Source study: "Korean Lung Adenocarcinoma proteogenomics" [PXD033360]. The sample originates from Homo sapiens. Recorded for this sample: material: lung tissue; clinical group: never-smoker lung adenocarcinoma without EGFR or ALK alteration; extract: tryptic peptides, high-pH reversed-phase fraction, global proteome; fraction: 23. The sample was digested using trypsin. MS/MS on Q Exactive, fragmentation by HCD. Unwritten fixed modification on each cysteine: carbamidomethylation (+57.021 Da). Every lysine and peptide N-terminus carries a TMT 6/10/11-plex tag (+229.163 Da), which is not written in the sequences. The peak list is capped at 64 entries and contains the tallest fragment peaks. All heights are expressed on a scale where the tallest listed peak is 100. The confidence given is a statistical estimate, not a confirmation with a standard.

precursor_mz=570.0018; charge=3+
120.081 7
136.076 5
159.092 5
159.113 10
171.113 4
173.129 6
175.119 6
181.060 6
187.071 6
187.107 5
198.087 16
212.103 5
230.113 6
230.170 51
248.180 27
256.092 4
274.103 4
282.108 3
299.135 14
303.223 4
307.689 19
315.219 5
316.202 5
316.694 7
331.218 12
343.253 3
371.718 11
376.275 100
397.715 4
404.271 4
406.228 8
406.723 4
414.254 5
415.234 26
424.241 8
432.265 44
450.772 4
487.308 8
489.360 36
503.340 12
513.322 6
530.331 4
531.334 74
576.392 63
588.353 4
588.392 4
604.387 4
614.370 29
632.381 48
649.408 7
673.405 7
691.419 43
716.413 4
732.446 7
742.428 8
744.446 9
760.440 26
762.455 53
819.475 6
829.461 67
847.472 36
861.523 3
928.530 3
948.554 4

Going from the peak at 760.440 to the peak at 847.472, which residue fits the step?
The match is serine (S): gap 87.032, residue mass 87.032.

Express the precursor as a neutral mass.
The calculation (m/z − 1.00728) × 3 returns 1706.984 Da.

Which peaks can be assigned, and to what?
ion	m/z
y1	376.28
y2	489.36
y3	576.39
y4	691.42
y5	762.46
y6	861.52
y7	948.55
b1	331.22
b2	432.27
b3	531.33
b4	632.38
b5	760.44
b6	847.47
y4-H2O	673.41
y5-H2O	744.45
b2-H2O	414.25
b3-H2O	513.32
b4-H2O	614.37
b5-H2O	742.43
b6-H2O	829.46
b7-H2O	928.53
a1	303.22
a2	404.27
a3	503.34
a4	604.39
a5	732.45
a6	819.48
internal-SV-CO	159.11
internal-VA	171.11
internal-AD	187.07
internal-SV	187.11
internal-TQ-H2O	212.10
internal-TQ	230.11
internal-ADS-H2O	256.09
internal-ADS	274.10
intact tag	230.17

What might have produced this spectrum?
- TTVTQSVADSLK	0.99